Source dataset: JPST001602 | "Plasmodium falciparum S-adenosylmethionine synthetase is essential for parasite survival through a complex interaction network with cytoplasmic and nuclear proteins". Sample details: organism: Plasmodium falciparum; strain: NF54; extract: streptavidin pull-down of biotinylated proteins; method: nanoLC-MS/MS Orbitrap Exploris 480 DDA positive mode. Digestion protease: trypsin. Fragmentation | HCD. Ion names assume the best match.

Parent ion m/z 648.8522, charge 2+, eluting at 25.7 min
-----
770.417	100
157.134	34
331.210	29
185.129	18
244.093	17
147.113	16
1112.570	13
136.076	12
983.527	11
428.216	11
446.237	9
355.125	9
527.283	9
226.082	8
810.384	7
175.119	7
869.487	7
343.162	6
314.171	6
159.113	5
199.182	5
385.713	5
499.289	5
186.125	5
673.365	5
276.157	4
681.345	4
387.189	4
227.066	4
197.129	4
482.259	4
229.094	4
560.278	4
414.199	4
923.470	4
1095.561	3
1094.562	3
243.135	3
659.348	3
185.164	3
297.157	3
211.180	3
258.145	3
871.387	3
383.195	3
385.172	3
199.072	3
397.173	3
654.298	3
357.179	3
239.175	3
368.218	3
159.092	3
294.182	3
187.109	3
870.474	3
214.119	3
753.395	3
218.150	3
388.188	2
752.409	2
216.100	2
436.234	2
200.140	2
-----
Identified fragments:
m/z 175.119: y1 +R
m/z 331.210: y3 +GV
m/z 446.237: y4 +N[+0.9840]
m/z 673.365: y6 +NL
m/z 770.417: y7 +P
m/z 385.713: y7++
m/z 869.487: y8 +V
m/z 983.527: y9 +N
m/z 1112.570: y10 +E
m/z 185.129: b2 +AI
m/z 314.171: b3 +E
m/z 428.216: b4 +N
m/z 527.283: b5 +V
m/z 753.395: y7-NH3
m/z 1094.562: y10-H2O
m/z 157.134: a2
m/z 499.289: a5
m/z 186.125: internal-NV-CO
m/z 197.129: internal-VP
m/z 214.119: internal-NV
m/z 216.100: internal-EN-CO
m/z 226.082: internal-EN-H2O
m/z 243.135: internal-IE
m/z 244.093: internal-EN
m/z 343.162: internal-ENV
m/z 357.179: internal-IEN
m/z 1095.561: y10-H2O isotope
Sequence: AIENVPNLN[+0.9840]GVR (99%)
Formula: C55H93N17O19
Calculated monoisotopic mass: 1295.6834 Da
Error: +5.0 ppm
Intensity explained: 68%
Bonds covered: 8 of 11
Precursor neutral mass: 1295.690 Da
Stretches of unproven order: A1-I2, N7-L8, G10-V11